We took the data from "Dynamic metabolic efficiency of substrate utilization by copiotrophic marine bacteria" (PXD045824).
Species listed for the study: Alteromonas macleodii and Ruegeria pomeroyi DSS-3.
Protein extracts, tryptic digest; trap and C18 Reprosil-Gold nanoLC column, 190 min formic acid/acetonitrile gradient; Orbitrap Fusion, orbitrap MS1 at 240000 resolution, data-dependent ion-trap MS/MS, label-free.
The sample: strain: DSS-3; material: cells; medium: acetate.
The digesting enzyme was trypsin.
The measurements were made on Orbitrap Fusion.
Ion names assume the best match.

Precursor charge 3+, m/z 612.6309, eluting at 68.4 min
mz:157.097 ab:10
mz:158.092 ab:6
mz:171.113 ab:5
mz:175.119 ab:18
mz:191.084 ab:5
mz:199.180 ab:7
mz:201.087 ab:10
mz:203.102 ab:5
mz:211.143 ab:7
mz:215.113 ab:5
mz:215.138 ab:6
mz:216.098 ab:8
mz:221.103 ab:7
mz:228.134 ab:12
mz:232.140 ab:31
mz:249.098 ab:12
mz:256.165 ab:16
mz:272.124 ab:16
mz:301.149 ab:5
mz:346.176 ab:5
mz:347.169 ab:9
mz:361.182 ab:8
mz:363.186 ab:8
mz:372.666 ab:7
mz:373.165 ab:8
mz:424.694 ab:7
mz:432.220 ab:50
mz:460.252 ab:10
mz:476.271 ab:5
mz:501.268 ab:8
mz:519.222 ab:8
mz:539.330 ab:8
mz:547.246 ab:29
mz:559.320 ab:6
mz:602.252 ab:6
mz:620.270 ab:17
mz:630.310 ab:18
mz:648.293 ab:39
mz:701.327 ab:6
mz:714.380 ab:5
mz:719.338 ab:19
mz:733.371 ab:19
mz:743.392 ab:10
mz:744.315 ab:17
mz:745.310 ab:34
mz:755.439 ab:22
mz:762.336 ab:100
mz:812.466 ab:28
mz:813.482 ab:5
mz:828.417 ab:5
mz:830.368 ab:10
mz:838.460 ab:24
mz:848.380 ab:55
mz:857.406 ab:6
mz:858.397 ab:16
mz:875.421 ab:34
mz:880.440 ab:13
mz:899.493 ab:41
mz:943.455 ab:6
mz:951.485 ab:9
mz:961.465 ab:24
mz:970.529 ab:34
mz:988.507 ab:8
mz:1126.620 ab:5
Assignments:
y1-NH3: 158.092
y1: 175.119
a2: 191.084
int(AE): 201.087
y2-NH3: 215.113
int(NT): 216.098
int(IN): 228.134
y2: 232.140
int(KGD): 301.149
y3: 361.182
y7-H2O^2: 372.666
b8^2: 424.694
y4: 432.220
b5: 519.222
y5: 547.246
b6: 620.270
y6: 648.293
b7-H2O: 701.327
b7: 719.338
y7-NH3: 745.310
y7: 762.336
b8-H2O: 830.368
b8: 848.380
y8-H2O: 857.406
y8-NH3: 858.397
y8: 875.421
b9-H2O: 943.455
b9: 961.465
y9: 988.507
Likeliest peptide: SMKGDTVEIINTDAEGR, 0.99
Theoretical neutral mass: 1834.8731 Da
Bond coverage: 12 of 16
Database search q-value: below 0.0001
Protein match: Probable cytosol aminopeptidase (pepA, Q5LQN5)
Position in protein: 329-345
Species: Ruegeria pomeroyi
Measured neutral mass: 1834.871 Da
Order not shown by the fragments: S1-D5
Further peaks fit a co-eluting peptide: AAEAFGAELSEK (2+), giving b3 272.124, y3 363.186, y4 476.271, y7 733.371, y8 880.440